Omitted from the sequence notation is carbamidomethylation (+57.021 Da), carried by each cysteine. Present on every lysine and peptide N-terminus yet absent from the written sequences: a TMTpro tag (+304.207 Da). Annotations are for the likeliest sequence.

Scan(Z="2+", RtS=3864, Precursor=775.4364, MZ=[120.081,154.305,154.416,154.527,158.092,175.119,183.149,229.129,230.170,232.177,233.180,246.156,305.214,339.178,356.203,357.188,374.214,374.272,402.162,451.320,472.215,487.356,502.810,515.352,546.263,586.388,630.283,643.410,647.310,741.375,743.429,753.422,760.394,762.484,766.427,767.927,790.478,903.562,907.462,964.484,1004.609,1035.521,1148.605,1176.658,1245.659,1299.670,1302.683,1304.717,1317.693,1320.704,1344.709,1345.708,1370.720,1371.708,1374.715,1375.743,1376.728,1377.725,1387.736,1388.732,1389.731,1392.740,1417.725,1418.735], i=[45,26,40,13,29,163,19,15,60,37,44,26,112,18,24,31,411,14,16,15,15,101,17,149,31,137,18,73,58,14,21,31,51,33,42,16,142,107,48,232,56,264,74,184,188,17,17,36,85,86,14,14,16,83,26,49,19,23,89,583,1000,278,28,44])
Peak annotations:
| m/z | ion |
|---|---|
| 175.12 | y1 |
| 246.16 | y2 |
| 374.21 | y3 |
| 546.26 | y5 |
| 647.31 | y6 |
| 760.39 | y7 |
| 907.46 | y8 |
| 964.48 | y9 |
| 1035.52 | y10 |
| 1148.61 | y11 |
| 515.35 | b2 |
| 586.39 | b3 |
| 643.41 | b4 |
| 790.48 | b5 |
| 903.56 | b6 |
| 1004.61 | b7 |
| 1176.66 | b9 |
| 1304.72 | b10 |
| 1375.74 | b11 |
| 158.09 | y1-NH3 |
| 229.13 | y2-NH3 |
| 356.20 | y3-H2O |
| 357.19 | y3-NH3 |
| 472.22 | y4-NH3 |
| 630.28 | y6-NH3 |
| 374.27 | a1 |
| 487.36 | a2 |
| 762.48 | a5 |
| 766.43 | precursor-H2O²⁺ |
| 402.16 | int TGDQ |
| 120.08 | Imm-F |
| 305.21 | intact tag |
Sequences that fit:
1. PIAGFITGDQAR, probability 99%
Modifications: only the fixed ones | Elemental formula: C63[13C]7H113N17[15N]2O20 | Error: -0.2 ppm | Intensity explained: 48% | From protein: Intersectin-1 (Itsn1, Q9Z0R4) | Protein positions: 34-45 | Organism: Mus musculus

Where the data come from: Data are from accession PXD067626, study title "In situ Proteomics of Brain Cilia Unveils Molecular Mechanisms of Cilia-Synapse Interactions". The sample analysed here came from Mus musculus. Recorded for this sample: extract: streptavidin-enriched biotinylated proteins; fraction: fraction 9. The sample was digested using trypsin. How were the ions fragmented? By HCD.